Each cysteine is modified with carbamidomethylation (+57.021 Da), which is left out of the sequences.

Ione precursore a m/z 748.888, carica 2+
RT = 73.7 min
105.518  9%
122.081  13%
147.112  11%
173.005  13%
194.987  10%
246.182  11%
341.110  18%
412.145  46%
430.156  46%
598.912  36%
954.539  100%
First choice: EGDGAIPQQNQLVK [0.90]
Calculated monoisotopic mass: 1495.7631 Da | Intensity explained: 74% | Cleavages seen: 4 of 13 | From protein: peptidylprolyl isomerase (THAPSDRAFT_33855, B8BZS4) | Order not shown by the fragments: E1-A5, P7-L12
Fragment assignments: 147.112 (y1) | 246.182 (y2) | 954.539 (y8) | 430.156 (b5) | 341.110 (b4-H2O) | 412.145 (b5-H2O)

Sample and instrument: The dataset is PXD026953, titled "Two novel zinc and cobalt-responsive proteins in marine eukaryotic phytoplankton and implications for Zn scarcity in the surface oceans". Digestion: trypsin. Run on Q Exactive.